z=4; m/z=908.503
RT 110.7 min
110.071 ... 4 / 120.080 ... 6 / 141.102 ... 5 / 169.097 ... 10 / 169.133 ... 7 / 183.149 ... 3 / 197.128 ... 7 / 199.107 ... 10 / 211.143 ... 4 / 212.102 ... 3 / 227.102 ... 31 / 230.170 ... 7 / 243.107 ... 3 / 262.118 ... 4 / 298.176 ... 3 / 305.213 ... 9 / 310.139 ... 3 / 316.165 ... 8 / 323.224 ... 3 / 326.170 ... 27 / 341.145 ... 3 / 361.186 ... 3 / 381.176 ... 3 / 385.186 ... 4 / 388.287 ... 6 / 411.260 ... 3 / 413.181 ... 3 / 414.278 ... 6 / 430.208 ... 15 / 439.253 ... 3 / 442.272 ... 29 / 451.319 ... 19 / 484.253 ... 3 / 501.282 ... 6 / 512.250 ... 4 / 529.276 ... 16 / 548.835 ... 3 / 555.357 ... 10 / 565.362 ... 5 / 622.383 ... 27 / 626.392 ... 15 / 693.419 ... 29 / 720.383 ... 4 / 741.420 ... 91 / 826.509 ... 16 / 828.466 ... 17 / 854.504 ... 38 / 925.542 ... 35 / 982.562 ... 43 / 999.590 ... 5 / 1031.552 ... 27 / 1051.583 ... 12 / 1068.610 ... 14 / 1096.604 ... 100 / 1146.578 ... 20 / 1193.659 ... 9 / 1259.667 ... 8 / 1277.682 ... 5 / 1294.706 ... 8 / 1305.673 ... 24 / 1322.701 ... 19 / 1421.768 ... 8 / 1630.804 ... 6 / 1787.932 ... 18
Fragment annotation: 451.319 y1 +K[+304.2071], 565.362 y2 +N, 622.383 y3 +G, 693.419 y4 +A, 1031.552 y8, 1146.578 y9 +N[+0.9840], 1259.667 y10 +I, 1787.932 y15, 442.272 b1 +[+304.2071]-H, 555.357 b2 +I, 626.392 b3 +A, 741.420 b4 +D, 854.504 b5 +L, 925.542 b6 +A, 982.562 b7 +G, 1096.604 b8 +N, 1193.659 b9 +P, 1322.701 b10 +E, 1421.768 b11 +V, 1305.673 b10-NH3, 414.278 a1, 826.509 a5, 1068.610 a8, 1294.706 a10, 141.102 internal PA-CO, 169.097 internal PA, 169.133 internal PV-CO, 183.149 internal LP-CO, 197.128 internal PV, 199.107 internal PE-CO, 211.143 internal LP, 212.102 internal NP, 227.102 internal PE, 243.107 internal AGN, 262.118 internal FN, 316.165 internal PAF, 326.170 internal PEV, 341.145 internal NPE, 361.186 internal FNV, 430.208 internal PAFN, 439.253 internal PEVI, 529.276 internal PAFNV, 110.071 imm. H, 120.080 imm. F, 305.213 tag ion
Putative peptide: [+304.2071]-HIADLAGNPEVILPVPAFNVIN[+0.9840]GGSHAGNK[+304.2071] (prob. 99%)
Formula: C151[13C]14H262N40[15N]4O47
Calculated monoisotopic mass: 3629.9815 Da
Intensity explained: 89%
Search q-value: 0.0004
Residues whose order the peaks leave open: I12-V15, P16-V20, G23-H26

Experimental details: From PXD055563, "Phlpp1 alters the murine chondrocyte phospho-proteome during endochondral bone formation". Species: Mus musculus. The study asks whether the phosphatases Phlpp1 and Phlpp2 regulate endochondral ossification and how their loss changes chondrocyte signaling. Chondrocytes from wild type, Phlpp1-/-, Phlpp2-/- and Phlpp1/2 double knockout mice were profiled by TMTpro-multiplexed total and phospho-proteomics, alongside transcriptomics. The sample: material: chondrocytes; extract: total protein (unenriched); fraction: 10. Proteolytic enzyme: trypsin. Which instrument? Orbitrap Fusion Lumos.